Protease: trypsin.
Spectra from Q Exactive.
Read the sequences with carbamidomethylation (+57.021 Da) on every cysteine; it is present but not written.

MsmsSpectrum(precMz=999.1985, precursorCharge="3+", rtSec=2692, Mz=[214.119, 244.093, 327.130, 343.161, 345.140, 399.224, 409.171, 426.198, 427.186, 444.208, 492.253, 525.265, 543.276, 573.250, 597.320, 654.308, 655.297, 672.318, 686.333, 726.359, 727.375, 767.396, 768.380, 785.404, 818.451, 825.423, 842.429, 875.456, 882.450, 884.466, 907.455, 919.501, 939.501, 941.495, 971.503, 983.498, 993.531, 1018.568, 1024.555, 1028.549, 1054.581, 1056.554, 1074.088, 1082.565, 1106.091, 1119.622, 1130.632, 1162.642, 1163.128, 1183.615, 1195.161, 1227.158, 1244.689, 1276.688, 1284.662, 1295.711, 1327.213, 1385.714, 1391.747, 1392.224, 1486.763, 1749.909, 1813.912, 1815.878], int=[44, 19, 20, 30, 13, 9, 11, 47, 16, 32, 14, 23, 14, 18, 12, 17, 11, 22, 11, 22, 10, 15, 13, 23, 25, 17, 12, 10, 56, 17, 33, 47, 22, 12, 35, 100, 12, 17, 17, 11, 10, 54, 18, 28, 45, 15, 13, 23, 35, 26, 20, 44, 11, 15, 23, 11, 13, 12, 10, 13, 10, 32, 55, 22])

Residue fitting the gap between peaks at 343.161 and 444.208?
gap=101.047; residue=threonine (T); residue mass=101.048

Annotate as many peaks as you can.
597.320 y(4), 726.359 y(5) +E, 825.423 y(6) +V, 882.450 y(7) +G, 983.498 y(8) +T, 492.253 y(8)²⁺, 1082.565 y(9) +V, 1183.615 y(10) +T, 1284.662 y(11) +T, 1385.714 y(12) +T, 1486.763 y(13) +T, 1813.912 y(16) +PET, 907.455 y(16)²⁺, 971.503 y(17)²⁺ +K, 1056.554 y(19)²⁺ +GI, 1106.091 y(20)²⁺ +V, 1162.642 y(21)²⁺ +I, 1227.158 y(22)²⁺ +E, 1276.688 y(23)²⁺ +V, 1327.213 y(24)²⁺ +T, 1391.747 y(25)²⁺ +E, 214.119 b(2) +VN, 343.161 b(3) +E, 444.208 b(4) +T, 543.276 b(5) +V, 672.318 b(6) +E, 785.404 b(7) +I, 884.466 b(8) +V, 941.495 b(9) +G, 1054.581 b(10) +I, 818.451 y(7)-CH4SO, 919.501 y(8)-CH4SO, 1018.568 y(9)-CH4SO, 1119.622 y(10)-CH4SO, 1749.909 y(16)-CH4SO, 875.456 y(16)-CH4SO²⁺, 939.501 y(17)-CH4SO²⁺, 1024.555 y(19)-CH4SO²⁺, 1074.088 y(20)-CH4SO²⁺, 1130.632 y(21)-CH4SO²⁺, 1244.689 y(23)-CH4SO²⁺, 426.198 b(4)-H2O, 427.186 b(4)-NH3, 525.265 b(5)-H2O, 654.308 b(6)-H2O, 655.297 b(6)-NH3, 767.396 b(7)-H2O, 768.380 b(7)-NH3, 993.531 p-NH3³⁺, 244.093 int. NE, 327.130 int. NET-H2O, 345.140 int. NET, 399.224 int. EIVG

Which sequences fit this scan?
VNETVEIVGIKPETTTTTVTGVEM[Oxidation]FRK (near certain)

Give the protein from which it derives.
Elongation factor Tu (tuf, Q0RRS3), residues 241 to 267.

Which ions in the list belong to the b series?
b2, b3, b4, b5, b6, b7, b8, b9 and b10.

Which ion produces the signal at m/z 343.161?
Peak m/z 343.161 -> b(3): the first 3 residues (VNE), charge 1+.

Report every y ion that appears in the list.
y4, y5, y6, y7, y8, y9, y10, y11, y12, y13, y16, y17, y19, y20, y21, y22, y23, y24 and y25.